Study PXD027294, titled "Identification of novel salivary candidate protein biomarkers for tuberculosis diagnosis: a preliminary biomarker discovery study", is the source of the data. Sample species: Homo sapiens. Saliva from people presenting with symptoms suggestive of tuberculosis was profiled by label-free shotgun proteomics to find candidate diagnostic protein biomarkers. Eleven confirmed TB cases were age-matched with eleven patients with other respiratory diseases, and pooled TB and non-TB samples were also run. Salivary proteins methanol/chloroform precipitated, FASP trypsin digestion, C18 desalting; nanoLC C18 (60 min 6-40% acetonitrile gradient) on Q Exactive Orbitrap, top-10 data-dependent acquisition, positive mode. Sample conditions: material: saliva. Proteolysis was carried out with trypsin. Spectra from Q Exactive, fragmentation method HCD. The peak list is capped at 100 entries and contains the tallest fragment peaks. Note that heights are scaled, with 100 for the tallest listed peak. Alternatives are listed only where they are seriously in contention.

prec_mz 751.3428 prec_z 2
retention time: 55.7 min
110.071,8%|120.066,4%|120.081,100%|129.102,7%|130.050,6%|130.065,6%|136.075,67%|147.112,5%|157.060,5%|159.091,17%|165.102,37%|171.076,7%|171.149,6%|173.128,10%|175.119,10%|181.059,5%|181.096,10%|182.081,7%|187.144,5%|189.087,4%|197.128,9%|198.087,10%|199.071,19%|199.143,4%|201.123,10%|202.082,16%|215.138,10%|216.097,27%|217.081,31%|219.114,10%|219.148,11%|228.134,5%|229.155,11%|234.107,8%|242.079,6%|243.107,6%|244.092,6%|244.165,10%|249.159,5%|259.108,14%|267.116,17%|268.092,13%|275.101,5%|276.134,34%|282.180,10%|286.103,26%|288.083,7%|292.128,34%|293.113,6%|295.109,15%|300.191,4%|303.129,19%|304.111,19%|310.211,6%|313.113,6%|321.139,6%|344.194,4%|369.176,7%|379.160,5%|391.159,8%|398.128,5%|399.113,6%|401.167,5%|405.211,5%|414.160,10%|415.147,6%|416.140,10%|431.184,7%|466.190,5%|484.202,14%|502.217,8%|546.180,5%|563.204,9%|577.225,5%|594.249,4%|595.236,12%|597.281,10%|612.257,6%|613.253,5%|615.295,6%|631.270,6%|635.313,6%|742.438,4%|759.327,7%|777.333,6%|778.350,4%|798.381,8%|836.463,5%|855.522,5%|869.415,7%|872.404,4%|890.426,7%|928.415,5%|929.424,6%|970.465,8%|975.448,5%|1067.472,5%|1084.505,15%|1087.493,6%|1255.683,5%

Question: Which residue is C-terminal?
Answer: That is threonine (T).

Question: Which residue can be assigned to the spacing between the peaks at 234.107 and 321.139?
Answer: Subtraction gives 87.032, which matches the residue mass of serine (S) (87.032).

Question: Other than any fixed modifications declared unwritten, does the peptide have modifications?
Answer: No modification to report.

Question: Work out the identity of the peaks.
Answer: y1 +T 120.066, y2 +N 234.107, y3 +S 321.139, y5 +YQ 612.257, b2 +FQ 276.134, b3 +D 391.159, b5 +GD 563.204, b7 +LT 777.333, b8 +L 890.426, y2-H2O 216.097, y2-NH3 217.081, y3-H2O 303.129, y3-NH3 304.111, y4-H2O 431.184, y5-H2O 594.249, y5-NH3 595.236, b2-NH3 259.108, b5-NH3 546.180, b7-H2O 759.327, b8-H2O 872.404, int(DGD) 288.083, int(YQS) 379.160, int(DGDL) 401.167, int(LYQ) 405.211, int(QDGD) 416.140, imm. F 120.081, imm. Y 136.075

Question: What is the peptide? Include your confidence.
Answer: FQDGDLTLYQSNT
Reliability: confident, 98%

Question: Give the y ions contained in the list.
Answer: y1, y2, y3 and y5.

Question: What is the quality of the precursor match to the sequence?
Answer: The calculated m/z equals 751.3439; accordingly, the error equals -1.5 ppm.